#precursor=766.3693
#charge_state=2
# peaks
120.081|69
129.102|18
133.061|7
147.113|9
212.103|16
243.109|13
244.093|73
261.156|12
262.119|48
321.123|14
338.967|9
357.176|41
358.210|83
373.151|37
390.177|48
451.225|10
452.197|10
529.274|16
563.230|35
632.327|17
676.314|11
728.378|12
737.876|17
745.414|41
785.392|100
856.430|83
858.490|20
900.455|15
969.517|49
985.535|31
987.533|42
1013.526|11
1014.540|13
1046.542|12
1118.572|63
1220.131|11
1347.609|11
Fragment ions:
- 147.113: y1 +K
- 261.156: y2 +N
- 358.210: y3 +P
- 529.274: y5 +GN
- 785.392: y8 +GAQ
- 856.430: y9 +A
- 969.517: y10 +L
- 563.230: b4
- 676.314: b5 +L
- 129.102: y1-18
- 212.103: int. NP
- 243.109: int. NQ
- 262.119: int. FN
- 390.177: int. FNQ
- 120.081: imm. F
Suggested sequence: [Acetyl]-MFNQLAGAQGNPNK
Probability: 0.99
Runners-up: none
Mods: acetylation on the N-terminus | Formula: C65H102N20O21S | Precursor mass error: -0.6 ppm | Explained intensity: 54% | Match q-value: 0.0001 | From protein: mRNA export factor (LOC113494401, A0A7E5VJP8) | Location: 1-14

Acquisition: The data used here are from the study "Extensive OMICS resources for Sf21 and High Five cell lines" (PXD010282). Organisms in this study: Spodoptera frugiperda and Trichoplusia ni. Enzyme: trypsin. Where isotope peaks gave a fragment's charge, it was converted to its singly charged m/z.